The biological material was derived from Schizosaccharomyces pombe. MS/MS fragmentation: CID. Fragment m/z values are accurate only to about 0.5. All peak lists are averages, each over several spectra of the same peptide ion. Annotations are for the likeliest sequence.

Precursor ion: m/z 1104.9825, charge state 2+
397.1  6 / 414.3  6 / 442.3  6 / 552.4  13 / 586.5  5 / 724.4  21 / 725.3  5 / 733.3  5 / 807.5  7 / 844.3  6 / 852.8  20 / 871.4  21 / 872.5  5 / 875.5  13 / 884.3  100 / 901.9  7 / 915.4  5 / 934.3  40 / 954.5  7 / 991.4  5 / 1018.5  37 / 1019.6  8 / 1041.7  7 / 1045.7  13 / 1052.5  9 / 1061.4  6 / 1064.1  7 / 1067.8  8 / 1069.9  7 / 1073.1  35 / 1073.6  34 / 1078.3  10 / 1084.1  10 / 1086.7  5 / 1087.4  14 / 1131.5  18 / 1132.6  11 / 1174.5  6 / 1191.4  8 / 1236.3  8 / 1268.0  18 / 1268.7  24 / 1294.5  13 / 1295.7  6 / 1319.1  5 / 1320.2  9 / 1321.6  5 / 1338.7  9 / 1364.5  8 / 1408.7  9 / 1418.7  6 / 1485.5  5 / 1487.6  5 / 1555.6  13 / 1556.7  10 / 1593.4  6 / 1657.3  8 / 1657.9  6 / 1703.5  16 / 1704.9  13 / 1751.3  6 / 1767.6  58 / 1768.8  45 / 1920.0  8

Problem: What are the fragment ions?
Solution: y4 (552.4), y6 (724.4), y7 (871.4), y8 (1018.5), y9 (1131.5), y10 (1294.5), y11 (1408.7), y12 (1555.6), y14 (1767.6), y14^2 (884.3), y15^2 (934.3), y16^2 (991.4), b5 (442.3), b9 (915.4), b10 (1078.3), b11 (1191.4), b12 (1338.7), b13 (1485.5), b15 (1657.9), b17 (1920.0), y14-H2O^2 (875.5), b10-NH3 (1061.4), b11-NH3 (1174.5), b12-NH3 (1321.6), a5 (414.3), y6 M+1 (725.3), y7 M+1 (872.5), y8 M+1 (1019.6), y9 M+1 (1132.6), y10 M+1 (1295.7), y12 M+1 (1556.7)

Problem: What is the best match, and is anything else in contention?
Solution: IGGDVPDM[+15.9949]NYLFM[+15.9949]GDYVDR, 0.99

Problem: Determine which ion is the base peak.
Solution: mz=884.3; ion=y14^2; description=the last 14 residues (PDMNYLFMGDYVDR), charge 2+